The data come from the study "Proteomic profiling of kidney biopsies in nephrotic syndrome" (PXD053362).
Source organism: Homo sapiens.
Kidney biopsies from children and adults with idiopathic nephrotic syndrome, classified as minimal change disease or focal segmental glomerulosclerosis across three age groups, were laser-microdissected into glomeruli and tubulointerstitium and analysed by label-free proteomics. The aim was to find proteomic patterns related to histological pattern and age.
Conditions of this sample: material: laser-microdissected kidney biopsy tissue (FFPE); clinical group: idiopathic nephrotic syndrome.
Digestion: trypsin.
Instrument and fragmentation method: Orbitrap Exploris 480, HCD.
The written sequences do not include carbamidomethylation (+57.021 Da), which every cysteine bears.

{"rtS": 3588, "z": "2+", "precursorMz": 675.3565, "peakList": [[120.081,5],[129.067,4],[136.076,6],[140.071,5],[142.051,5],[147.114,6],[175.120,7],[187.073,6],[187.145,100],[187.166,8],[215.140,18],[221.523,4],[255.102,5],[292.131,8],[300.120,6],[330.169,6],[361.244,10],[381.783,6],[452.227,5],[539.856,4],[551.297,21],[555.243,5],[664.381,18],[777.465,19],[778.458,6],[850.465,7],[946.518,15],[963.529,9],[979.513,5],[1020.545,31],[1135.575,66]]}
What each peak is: 175.12: y(1), 452.23: y(3), 551.30: y(4), 664.38: y(5), 777.47: y(6), 963.53: y(8), 1020.55: y(9), 1135.58: y(10), 215.14: b(2), 330.17: b(3), 555.24: b(6)-H2O, 187.15: a(2), 187.07: int. GE, 136.08: imm(Y)
Best hit: TLDGGELIVNYR
Posterior probability: 0.99
Precursor mass error: -0.2 ppm
Intensity explained: 74%
Bonds covered: 8 of 11
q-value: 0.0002
Source protein: Galactose mutarotase (GALM, Q96C23)
Protein's organism: Homo sapiens
Peptide ends: one end was not made by the enzyme